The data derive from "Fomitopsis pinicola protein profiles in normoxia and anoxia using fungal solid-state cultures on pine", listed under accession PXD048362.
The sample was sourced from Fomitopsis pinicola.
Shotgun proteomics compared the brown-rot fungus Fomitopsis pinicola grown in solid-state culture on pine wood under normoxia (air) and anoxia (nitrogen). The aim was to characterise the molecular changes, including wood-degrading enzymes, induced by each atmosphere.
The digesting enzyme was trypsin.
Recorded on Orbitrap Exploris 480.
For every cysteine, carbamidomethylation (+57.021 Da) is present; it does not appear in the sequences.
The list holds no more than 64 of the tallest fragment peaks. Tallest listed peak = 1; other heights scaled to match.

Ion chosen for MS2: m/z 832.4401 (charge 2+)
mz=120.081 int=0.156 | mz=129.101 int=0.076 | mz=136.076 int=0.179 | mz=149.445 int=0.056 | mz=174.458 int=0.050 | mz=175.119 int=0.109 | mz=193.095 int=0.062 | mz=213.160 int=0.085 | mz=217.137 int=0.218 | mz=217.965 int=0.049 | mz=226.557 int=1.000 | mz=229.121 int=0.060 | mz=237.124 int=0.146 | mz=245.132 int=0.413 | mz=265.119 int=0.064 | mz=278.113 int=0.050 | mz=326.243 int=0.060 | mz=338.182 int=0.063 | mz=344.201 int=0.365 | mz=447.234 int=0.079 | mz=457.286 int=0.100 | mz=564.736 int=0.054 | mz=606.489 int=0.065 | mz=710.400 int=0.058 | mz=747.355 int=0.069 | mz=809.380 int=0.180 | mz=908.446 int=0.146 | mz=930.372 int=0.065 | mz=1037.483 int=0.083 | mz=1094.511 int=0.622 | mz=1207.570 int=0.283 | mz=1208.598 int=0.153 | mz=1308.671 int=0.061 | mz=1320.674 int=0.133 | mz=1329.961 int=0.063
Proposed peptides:
* MLVLLGEVGGVEEYR (0.99)
Elemental formula: C74H122N18O23S; Calculated mass: 1662.8651 Da; Mass error: +0.3 ppm; Backbone bonds with an ion: 9 of 14; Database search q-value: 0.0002; Stretches of unproven order: M1-L2, G9-E13
Ion assignments:
mz=120.081 int=0.156 ? | mz=129.101 int=0.076 ? | mz=136.076 int=0.179 Y immonium | mz=149.445 int=0.056 ? | mz=174.458 int=0.050 ? | mz=175.119 int=0.109 y1 | mz=193.095 int=0.062 ? | mz=213.160 int=0.085 internal LV | mz=217.137 int=0.218 a2 | mz=217.965 int=0.049 ? | mz=226.557 int=1.000 ? | mz=229.121 int=0.060 ? | mz=237.124 int=0.146 ? | mz=245.132 int=0.413 b2 | mz=265.119 int=0.064 ? | mz=278.113 int=0.050 ? | mz=326.243 int=0.060 internal LVL | mz=338.182 int=0.063 y2 | mz=344.201 int=0.365 b3 | mz=447.234 int=0.079 ? | mz=457.286 int=0.100 b4 | mz=564.736 int=0.054 ? | mz=606.489 int=0.065 ? | mz=710.400 int=0.058 ? | mz=747.355 int=0.069 ? | mz=809.380 int=0.180 y7 | mz=908.446 int=0.146 y8 | mz=930.372 int=0.065 ? | mz=1037.483 int=0.083 y9 | mz=1094.511 int=0.622 y10 | mz=1207.570 int=0.283 ? | mz=1208.598 int=0.153 ? | mz=1308.671 int=0.061 ? | mz=1320.674 int=0.133 y12 | mz=1329.961 int=0.063 ?